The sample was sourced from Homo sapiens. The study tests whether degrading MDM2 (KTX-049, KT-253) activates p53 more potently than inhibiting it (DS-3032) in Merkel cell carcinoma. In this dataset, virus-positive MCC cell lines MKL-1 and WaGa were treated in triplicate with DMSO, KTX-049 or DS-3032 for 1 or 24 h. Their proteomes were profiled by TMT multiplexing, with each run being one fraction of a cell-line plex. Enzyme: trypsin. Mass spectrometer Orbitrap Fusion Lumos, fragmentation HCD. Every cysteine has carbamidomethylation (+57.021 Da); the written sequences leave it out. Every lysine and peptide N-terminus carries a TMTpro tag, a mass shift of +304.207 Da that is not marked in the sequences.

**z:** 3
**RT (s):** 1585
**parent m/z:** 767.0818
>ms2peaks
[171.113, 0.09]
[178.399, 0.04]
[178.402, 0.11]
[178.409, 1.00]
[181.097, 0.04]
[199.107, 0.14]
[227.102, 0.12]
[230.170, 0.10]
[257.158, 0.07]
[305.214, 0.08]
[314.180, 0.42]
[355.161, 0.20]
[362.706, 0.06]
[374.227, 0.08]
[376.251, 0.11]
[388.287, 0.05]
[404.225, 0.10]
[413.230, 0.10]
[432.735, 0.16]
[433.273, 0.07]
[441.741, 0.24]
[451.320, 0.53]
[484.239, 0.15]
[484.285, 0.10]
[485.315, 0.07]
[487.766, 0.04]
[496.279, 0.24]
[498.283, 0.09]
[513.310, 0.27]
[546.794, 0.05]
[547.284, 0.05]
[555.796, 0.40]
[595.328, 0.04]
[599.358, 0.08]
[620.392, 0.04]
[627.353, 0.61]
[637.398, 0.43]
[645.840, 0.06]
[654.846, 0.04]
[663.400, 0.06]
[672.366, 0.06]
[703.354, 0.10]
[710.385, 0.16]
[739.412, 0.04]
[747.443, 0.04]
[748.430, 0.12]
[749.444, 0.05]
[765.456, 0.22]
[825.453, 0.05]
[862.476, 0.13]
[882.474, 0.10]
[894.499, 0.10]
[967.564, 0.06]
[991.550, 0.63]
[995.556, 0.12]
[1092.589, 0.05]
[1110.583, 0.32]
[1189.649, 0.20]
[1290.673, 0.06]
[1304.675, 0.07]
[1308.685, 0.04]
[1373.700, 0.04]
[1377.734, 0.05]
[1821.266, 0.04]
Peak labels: {"451.320": "y1 +K", "637.398": "y2 +W", "765.456": "y3 +Q", "894.499": "y4 +E", "991.550": "y5 +P", "496.279": "y5^2", "1092.589": "y6 +T", "1189.649": "y7 +P", "595.328": "y7^2", "1304.675": "y8 +D", "376.251": "b1 +A", "513.310": "b2 +H", "257.158": "b2^2", "627.353": "b3 +N", "314.180": "b3^2", "362.706": "b4^2 +P", "825.453": "b5 +T", "413.230": "b5^2", "882.474": "b6 +G", "441.741": "b6^2", "995.556": "b7 +I", "498.283": "b7^2", "1110.583": "b8 +D", "555.796": "b8^2", "1308.685": "b10 +PT", "654.846": "b10^2", "747.443": "y3-H2O", "748.430": "y3-NH3", "487.766": "y5-NH3^2", "404.225": "b5-H2O^2", "432.735": "b6-H2O^2", "547.284": "b8-NH3^2", "1290.673": "b10-H2O", "645.840": "b10-H2O^2", "485.315": "a2", "599.358": "a3", "967.564": "a7", "171.113": "internal GI", "181.097": "internal PT-H2O", "199.107": "internal PT", "227.102": "internal PE", "355.161": "internal PEQ", "484.239": "internal PTGID", "305.214": "intact tag"}
Peptide candidates:
1. AHNPTGIDPTPEQWK (prob. 0.99)
Modified residues: only the fixed ones
Chemical formula: C91[13C]14H161N23[15N]4O30
Calculated mass: 2298.2254 Da
Bonds covered: 14 of 14
Species: Homo sapiens
Observed mass: 2298.224 Da
Cleavage: one end was not made by the enzyme